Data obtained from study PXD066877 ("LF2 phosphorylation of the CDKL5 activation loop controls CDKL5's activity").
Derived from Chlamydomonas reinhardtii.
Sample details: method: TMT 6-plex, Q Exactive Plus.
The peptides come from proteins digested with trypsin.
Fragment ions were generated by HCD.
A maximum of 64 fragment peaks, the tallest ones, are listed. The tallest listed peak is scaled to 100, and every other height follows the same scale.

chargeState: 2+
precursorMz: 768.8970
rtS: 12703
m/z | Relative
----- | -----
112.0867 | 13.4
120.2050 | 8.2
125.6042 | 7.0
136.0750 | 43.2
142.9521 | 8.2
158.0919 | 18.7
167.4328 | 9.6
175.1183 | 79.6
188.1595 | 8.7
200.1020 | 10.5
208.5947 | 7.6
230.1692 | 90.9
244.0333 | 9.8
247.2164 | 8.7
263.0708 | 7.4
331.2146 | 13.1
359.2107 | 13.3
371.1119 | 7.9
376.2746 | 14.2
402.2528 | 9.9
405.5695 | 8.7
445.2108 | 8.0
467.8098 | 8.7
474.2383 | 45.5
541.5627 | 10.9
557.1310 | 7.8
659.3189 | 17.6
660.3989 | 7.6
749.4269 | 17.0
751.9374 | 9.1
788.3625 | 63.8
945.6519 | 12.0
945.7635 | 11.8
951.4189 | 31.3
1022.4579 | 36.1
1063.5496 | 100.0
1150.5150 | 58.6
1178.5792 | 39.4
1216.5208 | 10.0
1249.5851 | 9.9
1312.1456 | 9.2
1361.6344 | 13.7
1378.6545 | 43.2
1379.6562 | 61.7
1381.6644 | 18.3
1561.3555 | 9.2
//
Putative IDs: {"[+229.1629]-EDGQEYAQVIR": "very high, 99%"}
Mods: a TMT 6/10/11-plex tag on the N-terminus
Formula: C63[13C]4H106N17[15N]O23
Precursor mass error: +0.8 ppm
Explained intensity: 66%
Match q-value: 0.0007
Protein match: Uncharacterized protein (CHLRE_02g103550v5, A8I4H4)
Protein's organism: Chlamydomonas reinhardtii
Neutral mass: 1535.779 Da
Order not fixed by the main ion series: G3-Q4
Labelled peaks: {"immonium R-NH3": 112.09, "immonium Y": 136.08, "y1-NH3": 158.09, "y1": 175.12, "int(AQ)": 200.10, "intact tag": 230.17, "a1": 331.21, "b1": 359.21, "b2": 474.24, "b4": 659.32, "y6": 749.43, "b5": 788.36, "b6": 951.42, "b7": 1022.46, "y9": 1063.55, "b8": 1150.52, "y10": 1178.58, "b9": 1249.59}